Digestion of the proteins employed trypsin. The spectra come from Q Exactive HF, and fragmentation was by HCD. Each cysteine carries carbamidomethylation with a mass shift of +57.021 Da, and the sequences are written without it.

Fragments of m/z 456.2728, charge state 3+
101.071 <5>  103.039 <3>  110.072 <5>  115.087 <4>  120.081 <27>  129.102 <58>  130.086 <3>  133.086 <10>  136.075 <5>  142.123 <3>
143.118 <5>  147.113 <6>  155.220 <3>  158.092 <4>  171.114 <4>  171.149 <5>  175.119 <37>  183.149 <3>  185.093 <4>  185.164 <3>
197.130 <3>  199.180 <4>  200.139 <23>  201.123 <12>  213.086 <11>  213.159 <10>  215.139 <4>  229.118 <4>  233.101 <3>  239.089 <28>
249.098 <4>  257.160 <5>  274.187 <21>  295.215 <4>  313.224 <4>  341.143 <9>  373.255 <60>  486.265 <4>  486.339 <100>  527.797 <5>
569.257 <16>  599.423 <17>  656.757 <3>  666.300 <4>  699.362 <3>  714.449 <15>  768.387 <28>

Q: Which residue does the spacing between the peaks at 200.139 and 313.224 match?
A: The gap comes to 113.085. The residue that fits is leucine or isoleucine (L/I), residue mass 113.084.

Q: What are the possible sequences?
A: AKLPDQDILVVR [99%]

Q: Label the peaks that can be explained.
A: immonium Q 101.071 | y(1)-NH3 158.092 | y(1) 175.119 | internal PD-CO 185.093 | internal LV-CO 185.164 | b(4)-NH3++ 197.130 | b(2) 200.139 | internal DI-CO 201.123 | internal PD 213.086 | internal LV 213.159 | internal DI 229.118 | y(2)-NH3 257.160 | y(2) 274.187 | b(3)-H2O 295.215 | b(3) 313.224 | internal PDQ 341.143 | y(3) 373.255 | y(4) 486.339 | y(9)++ 527.797 | internal PDQDI 569.257 | y(5) 599.423 | y(6) 714.449 | b(7) 768.387

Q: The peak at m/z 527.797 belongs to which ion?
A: The peak at m/z 527.797 belongs to y(9)++, i.e. the last 9 residues (PDQDILVVR), charge 2+.